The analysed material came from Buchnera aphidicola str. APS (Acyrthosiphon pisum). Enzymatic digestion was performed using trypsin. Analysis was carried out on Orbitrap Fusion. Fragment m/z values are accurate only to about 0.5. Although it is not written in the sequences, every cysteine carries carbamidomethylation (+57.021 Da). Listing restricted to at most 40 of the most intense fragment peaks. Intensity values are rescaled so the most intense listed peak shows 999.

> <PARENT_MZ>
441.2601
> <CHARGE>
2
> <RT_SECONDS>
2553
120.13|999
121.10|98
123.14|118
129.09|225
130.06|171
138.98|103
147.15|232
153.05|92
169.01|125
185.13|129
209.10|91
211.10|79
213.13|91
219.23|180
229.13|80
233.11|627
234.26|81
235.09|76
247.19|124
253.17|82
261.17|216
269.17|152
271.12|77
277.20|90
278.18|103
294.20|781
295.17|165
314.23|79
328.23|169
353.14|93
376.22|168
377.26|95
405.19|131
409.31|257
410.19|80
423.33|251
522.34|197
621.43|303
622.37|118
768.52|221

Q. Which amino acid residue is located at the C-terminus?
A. Lysine (K).

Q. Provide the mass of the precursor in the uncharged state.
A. 880.506 Da = 2 × (m/z − 1.00728).

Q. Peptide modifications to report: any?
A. No.

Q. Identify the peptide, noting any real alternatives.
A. LFVLDFK
Reliability: very high

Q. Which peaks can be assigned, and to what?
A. immonium F 120.13, y1-H2O 129.09, y1 147.15, a2 233.11, b2 261.17, y2-NH3 277.20, y2 294.20, y3 409.31, y3 isotope 410.19, y4 522.34, y5 621.43, y5 isotope 622.37, y6 768.52

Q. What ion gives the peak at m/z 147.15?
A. The peak at m/z 147.15 is assigned to y1, which represents the last residue (K), charge 1+.